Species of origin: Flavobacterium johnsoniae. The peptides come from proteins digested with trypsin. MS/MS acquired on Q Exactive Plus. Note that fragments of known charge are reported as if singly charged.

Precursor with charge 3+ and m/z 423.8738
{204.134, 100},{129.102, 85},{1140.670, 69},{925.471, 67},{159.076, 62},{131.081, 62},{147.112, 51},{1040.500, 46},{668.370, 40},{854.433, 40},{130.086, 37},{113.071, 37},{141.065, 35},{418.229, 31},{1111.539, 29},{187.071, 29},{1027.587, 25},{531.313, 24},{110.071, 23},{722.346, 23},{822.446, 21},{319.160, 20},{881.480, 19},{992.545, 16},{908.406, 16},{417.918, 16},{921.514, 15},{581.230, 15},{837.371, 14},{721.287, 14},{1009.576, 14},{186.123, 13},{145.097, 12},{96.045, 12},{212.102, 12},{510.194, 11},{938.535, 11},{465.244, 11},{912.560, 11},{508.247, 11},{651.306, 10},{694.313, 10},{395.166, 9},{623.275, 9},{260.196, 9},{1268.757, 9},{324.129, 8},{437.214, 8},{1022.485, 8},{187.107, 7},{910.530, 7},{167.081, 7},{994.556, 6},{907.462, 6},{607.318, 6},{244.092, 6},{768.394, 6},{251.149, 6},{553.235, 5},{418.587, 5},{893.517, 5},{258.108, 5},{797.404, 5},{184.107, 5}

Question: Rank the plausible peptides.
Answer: GTADAGEHIVDGK
P(correct): 99%

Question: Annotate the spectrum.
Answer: 110.07 -> immonium H; 129.10 -> y1-18; 130.09 -> y1-17; 131.08 -> a2; 141.07 -> b2-18; 147.11 -> y1; 159.08 -> b2; 186.12 -> y2-18; 187.07 -> internal-AD; 187.11 -> y2-17; 204.13 -> y2; 212.10 -> b3-18; 244.09 -> internal-DAG; 251.15 -> internal-HI; 258.11 -> internal-ADA; 319.16 -> y3; 324.13 -> internal-GEH; 395.17 -> internal-AGEH; 418.23 -> y4; 437.21 -> internal-GEHI; 465.24 -> internal-HIVD; 531.31 -> y5; 668.37 -> y6; 721.29 -> b8-18; 854.43 -> y8; 907.46 -> y9-18; 925.47 -> y9; 1022.49 -> y10-18; 1040.50 -> y10; 1111.54 -> y11

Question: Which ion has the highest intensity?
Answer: It is y2 at m/z 204.134: the last 2 residues (GK), charge 1+.

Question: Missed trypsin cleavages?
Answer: No missed sites.

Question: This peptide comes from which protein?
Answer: Uncharacterized conserved protein YbbC, DUF1343 family (SAMN05444388_102378, A0A1M5J472), residues 99 to 111.